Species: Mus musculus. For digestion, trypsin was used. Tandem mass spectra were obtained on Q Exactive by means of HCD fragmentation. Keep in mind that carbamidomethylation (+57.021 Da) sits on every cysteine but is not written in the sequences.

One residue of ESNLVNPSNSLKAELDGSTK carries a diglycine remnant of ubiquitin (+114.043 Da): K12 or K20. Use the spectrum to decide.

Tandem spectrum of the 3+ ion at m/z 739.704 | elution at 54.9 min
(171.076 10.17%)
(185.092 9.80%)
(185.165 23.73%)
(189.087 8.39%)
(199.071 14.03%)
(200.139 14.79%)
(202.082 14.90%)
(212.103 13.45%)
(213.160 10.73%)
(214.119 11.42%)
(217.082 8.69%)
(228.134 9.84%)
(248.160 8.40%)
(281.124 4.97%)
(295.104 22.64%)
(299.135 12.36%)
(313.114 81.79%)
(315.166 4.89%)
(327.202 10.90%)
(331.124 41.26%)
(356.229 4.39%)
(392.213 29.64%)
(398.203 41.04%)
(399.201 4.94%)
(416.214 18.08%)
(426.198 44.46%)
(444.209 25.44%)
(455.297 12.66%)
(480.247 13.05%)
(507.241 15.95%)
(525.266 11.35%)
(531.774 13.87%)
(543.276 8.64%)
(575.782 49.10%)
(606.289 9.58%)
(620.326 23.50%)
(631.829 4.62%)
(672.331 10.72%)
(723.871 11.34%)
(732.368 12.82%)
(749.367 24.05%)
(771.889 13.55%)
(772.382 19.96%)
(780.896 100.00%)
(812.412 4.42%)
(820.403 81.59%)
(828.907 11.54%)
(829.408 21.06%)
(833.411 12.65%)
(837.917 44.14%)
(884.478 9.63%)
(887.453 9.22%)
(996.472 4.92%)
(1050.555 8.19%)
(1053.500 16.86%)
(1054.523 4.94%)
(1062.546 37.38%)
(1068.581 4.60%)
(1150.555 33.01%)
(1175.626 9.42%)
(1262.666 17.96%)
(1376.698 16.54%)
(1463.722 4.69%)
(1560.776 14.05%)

The position is K12, as in ESNLVNPSNSLK(+114.04)AELDGSTK. Agreement with y4 at 392.213, y7 at 749.367 and y8 at 820.403 is found for K12 but not for K20.

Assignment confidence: high, 99%
Annotated peaks:
- 185.092: int(PS)
- 185.165: int(LV-CO)
- 189.087: a2
- 199.071: b2-H2O
- 200.139: int(NL-CO)
- 202.082: int(SN)
- 212.103: int(NP)
- 213.160: int(LV)
- 214.119: int(VN)
- 217.082: b2
- 228.134: int(NL)
- 248.160: y2
- 281.124: int(NPS-H2O)
- 299.135: int(NPS)
- 313.114: b3-H2O
- 315.166: int(SNL)
- 327.202: int(NLV)
- 331.124: b3
- 356.229: int(LK(+114.04))
- 392.213: y4
- 398.203: int(VNPS)
- 416.214: a4
- 426.198: b4-H2O
- 444.209: b4
- 507.241: y5
- 525.266: b5-H2O
- 531.774: y9^2
- 543.276: b5
- 620.326: y6
- 631.829: y11^2
- 732.368: y13^2
- 749.367: y7
- 771.889: y14-H2O^2
- 772.382: y14-NH3^2
- 780.896: y14^2
- 820.403: y8
- 828.907: y15-H2O^2
- 829.408: y15-NH3^2
- 837.917: y15^2
- 887.453: y16^2
- 1062.546: y9
- 1175.626: y10
- 1262.666: y11
- 1376.698: y12
- 1463.722: y13
- 1560.776: y14